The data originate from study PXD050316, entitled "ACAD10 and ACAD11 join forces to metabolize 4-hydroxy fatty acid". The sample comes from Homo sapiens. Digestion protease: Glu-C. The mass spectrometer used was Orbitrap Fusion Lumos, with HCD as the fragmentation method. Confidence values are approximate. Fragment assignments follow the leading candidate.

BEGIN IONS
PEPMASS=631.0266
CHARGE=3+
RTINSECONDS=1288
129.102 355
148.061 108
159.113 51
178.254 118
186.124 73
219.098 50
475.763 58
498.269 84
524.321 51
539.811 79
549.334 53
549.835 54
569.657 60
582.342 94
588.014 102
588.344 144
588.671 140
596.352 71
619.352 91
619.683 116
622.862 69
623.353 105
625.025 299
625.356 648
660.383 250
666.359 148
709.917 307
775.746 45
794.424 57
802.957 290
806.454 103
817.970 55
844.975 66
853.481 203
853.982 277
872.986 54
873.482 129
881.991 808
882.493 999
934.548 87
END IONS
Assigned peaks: 148.061 = y1 +E | 498.269 = y4 +PPR | 666.359 = y6 +PA | 794.424 = y7 +Q | 475.763 = y8^2 +R | 539.811 = y9^2 +K | 596.352 = y10^2 +L | 660.383 = y11^2 +Q | 709.917 = y12^2 +V | 802.957 = y13^2 +W | 853.481 = y14^2 +T | 881.991 = y15^2 +G | 186.124 = b2 +KG | 549.334 = b9^2 | 844.975 = y14-NH3^2 | 872.986 = y15-H2O^2 | 873.482 = y15-NH3^2 | 625.025 = parent-H2O^3 | 625.356 = parent-NH3^3 | 549.835 = b9^2 M+1 | 853.982 = y14^2 M+1 | 882.493 = y15^2 M+1
Best candidate: KGTWVQLKRQPAPPRE, secure
PTMs: none
Chemical formula: C85H139N27O22
Theoretical neutral mass: 1890.0588 Da
Explained intensity: 74%
Backbone bonds with an ion: 12 of 15
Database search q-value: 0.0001
Species: Homo sapiens
Measured neutral mass: 1890.058 Da
Residues the ladder does not order: P11-A12, P13-R15